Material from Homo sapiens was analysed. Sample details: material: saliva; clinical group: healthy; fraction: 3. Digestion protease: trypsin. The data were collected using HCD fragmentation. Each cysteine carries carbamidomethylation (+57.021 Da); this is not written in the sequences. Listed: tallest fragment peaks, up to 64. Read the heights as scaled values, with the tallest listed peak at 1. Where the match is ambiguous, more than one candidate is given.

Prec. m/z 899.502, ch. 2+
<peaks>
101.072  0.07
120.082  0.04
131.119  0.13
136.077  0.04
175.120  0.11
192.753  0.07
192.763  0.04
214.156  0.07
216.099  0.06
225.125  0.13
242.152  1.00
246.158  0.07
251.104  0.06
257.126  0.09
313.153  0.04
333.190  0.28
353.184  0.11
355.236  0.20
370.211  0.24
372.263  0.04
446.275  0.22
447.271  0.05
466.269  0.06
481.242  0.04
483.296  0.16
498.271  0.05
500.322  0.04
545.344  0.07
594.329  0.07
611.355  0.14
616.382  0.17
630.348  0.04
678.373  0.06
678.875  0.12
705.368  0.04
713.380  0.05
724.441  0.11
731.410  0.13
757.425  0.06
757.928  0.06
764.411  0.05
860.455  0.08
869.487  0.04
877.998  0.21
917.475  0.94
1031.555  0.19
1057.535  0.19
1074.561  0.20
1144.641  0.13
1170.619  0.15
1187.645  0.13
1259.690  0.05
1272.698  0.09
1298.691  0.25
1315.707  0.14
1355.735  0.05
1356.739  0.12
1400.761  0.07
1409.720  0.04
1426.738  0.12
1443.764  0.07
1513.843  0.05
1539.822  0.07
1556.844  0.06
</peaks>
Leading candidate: IQIQQLR[Deamidated]GEDAVISAR 0.99
Modified residues: citrullination on R7
Elemental formula: C76H132N24O26
Theoretical neutral mass: 1796.9745 Da
Bonds covered: 14 of 15
Precursor neutral mass: 1796.989 Da
Stretches of unproven order: I1-Q2
Fragment annotation: 101.072 = immonium Q | 175.120 = y1 | 214.156 = a2 | 225.125 = b2-NH3 | 242.152 = b2 | 246.158 = y2 | 257.126 = int(QQ) | 333.190 = y3 | 355.236 = b3 | 370.211 = int(QIQ) | 446.275 = y4 | 466.269 = b4-NH3 | 483.296 = b4 | 498.271 = int(QIQQ) | 545.344 = y5 | 594.329 = y11(2+) | 611.355 = b5 | 616.382 = y6 | 713.380 = y13-H2O(2+) | 724.441 = b6 | 731.410 = y7 | 860.455 = y8 | 917.475 = y9 | 1057.535 = y10-NH3 | 1074.561 = y10 | 1170.619 = y11-NH3 | 1187.645 = y11 | 1315.707 = y12 | 1426.738 = y13-NH3 | 1443.764 = y13 | 1539.822 = y14-NH3 | 1556.844 = y14